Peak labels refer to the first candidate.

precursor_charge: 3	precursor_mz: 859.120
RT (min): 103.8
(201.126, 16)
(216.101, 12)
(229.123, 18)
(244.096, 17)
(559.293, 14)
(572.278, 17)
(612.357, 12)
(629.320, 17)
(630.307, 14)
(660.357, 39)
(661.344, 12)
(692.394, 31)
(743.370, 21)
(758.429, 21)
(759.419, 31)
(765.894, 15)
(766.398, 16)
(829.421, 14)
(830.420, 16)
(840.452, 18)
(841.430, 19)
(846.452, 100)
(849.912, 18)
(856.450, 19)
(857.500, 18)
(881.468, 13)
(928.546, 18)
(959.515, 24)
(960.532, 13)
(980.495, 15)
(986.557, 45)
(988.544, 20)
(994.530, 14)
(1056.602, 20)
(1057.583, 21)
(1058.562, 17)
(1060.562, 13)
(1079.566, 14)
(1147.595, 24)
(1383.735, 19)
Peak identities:
  559.293 y5
  759.419 y7 +VT
  846.452 y8 +S
  959.515 y9 +I
  1060.562 y10 +T
  1147.595 y11 +S
  743.370 b7
  856.450 b8 +L
  229.123 y2-NH3
  829.421 y8-NH3
  630.307 y12-NH3++
Best match: IAIGDC[+57.0215]ILSINEESTISVTNAQAR - fairly high, 90%
PTMs: carbamidomethylation on C6
Molecular formula: C107H183N31O40S
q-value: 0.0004
Protein's organism: Homo sapiens
Precursor neutral mass: 2574.338 Da
Residues whose order the peaks leave open: I1-I7, S9-E13, V18-T19, N20-R24

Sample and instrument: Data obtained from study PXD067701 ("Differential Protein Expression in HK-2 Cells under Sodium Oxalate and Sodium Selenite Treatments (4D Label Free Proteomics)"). Sample species: Homo sapiens. The sample: strain: HK-2; material: cells. Peptides were generated by digestion with trypsin. These are HCD spectra acquired on Q Exactive.